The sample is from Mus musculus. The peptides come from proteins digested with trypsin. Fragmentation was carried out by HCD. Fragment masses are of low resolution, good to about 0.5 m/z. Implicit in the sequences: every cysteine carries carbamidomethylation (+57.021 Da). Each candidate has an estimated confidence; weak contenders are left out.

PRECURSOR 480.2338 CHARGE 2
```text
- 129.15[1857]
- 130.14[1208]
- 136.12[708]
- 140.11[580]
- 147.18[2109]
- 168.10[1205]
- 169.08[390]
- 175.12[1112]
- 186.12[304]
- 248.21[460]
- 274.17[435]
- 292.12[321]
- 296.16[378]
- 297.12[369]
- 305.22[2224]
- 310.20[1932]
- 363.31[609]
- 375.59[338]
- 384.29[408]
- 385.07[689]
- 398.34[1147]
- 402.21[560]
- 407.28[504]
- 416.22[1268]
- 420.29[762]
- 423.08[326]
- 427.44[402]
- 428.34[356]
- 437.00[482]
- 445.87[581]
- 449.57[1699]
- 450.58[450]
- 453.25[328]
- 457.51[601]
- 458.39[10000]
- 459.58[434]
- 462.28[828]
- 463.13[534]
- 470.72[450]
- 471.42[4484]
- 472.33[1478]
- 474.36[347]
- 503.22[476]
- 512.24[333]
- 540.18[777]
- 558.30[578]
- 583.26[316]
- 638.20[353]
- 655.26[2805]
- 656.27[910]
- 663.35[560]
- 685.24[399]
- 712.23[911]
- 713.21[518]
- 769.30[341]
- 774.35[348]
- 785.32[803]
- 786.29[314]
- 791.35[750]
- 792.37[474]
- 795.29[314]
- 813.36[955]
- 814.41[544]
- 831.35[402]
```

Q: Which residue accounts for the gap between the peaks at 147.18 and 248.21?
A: For a gap of 101.03, the match is threonine (T), with residue mass 101.05.

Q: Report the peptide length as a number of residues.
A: The peptide has 9 residues.

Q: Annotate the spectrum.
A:
y1-H2O 129.15
y1 147.18
y2 248.21
y3 305.22
y4-H2O 384.29
y4 402.21
b4-H2O 453.25
prec-H2O^2 471.42
b5-H2O 540.18
b5 558.30
b6 655.26
b6+i 656.27
b7 712.23
b7+i 713.21
b8-H2O 795.29
b8 813.36
b8+i 814.41

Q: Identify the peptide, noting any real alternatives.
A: EFGHSPGTK
Conf.: 98%